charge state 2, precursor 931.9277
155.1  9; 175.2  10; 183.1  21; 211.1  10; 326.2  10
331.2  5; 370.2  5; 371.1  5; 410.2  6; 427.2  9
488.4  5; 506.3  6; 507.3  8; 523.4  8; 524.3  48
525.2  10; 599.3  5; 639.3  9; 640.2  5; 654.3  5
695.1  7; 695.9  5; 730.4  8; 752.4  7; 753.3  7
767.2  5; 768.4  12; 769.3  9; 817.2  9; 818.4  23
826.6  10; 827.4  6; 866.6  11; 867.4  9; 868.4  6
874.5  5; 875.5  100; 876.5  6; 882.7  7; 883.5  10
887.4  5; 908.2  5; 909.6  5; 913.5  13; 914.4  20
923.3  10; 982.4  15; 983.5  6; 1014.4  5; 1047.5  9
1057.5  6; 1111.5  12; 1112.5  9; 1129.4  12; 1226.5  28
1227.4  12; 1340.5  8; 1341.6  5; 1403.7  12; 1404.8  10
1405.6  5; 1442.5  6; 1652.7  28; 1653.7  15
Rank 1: LPPNTNDEVDEDPTGNK[Label:13C(6)15N(2)]
Conf.: very strong
Mods: a heavy SILAC label on K17; Precursor mass error: -0.7 ppm; Intensity explained: 60%; Cleavages seen: 13 of 16; Taxon: Homo sapiens; Measured neutral mass: 1861.841 Da; Residues the ladder does not order: P3-T5, G15-N16
Explained peaks:
155.1  9 [y1+]; 175.2  10 [?]; 183.1  21 [a2+]; 211.1  10 [b2+]; 326.2  10 [y3+]
331.2  5 [?]; 370.2  5 [?]; 371.1  5 [?]; 410.2  6 [y4-NH3+]; 427.2  9 [y4+]
488.4  5 [?]; 506.3  6 [?]; 507.3  8 [y5-NH3+]; 523.4  8 [b5+]; 524.3  48 [y5+]
525.2  10 [y5+ isotope]; 599.3  5 [?]; 639.3  9 [y6+]; 640.2  5 [y6+ isotope]; 654.3  5 [?]
695.1  7 [?]; 695.9  5 [?]; 730.4  8 [?]; 752.4  7 [b7+]; 753.3  7 [?]
767.2  5 [?]; 768.4  12 [y7+]; 769.3  9 [?]; 817.2  9 [?]; 818.4  23 [?]
826.6  10 [?]; 827.4  6 [?]; 866.6  11 [y16-H2O++]; 867.4  9 [?]; 868.4  6 [?]
874.5  5 [?]; 875.5  100 [y16++]; 876.5  6 [?]; 882.7  7 [?]; 883.5  10 [y8+]
887.4  5 [?]; 908.2  5 [?]; 909.6  5 [?]; 913.5  13 [?]; 914.4  20 [?]
923.3  10 [?]; 982.4  15 [y9+]; 983.5  6 [y9+ isotope]; 1014.4  5 [?]; 1047.5  9 [?]
1057.5  6 [?]; 1111.5  12 [y10+]; 1112.5  9 [y10+ isotope]; 1129.4  12 [?]; 1226.5  28 [y11+]
1227.4  12 [y11+ isotope]; 1340.5  8 [y12+]; 1341.6  5 [y12+ isotope]; 1403.7  12 [?]; 1404.8  10 [?]
1405.6  5 [?]; 1442.5  6 [?]; 1652.7  28 [y15+]; 1653.7  15 [y15+ isotope]

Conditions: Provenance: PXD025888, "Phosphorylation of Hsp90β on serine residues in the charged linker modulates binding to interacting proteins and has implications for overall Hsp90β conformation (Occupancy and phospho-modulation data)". In terms of species, the sample is from Homo sapiens. The instrument used was Orbitrap Fusion. Fragment m/z values are accurate only to about 0.5.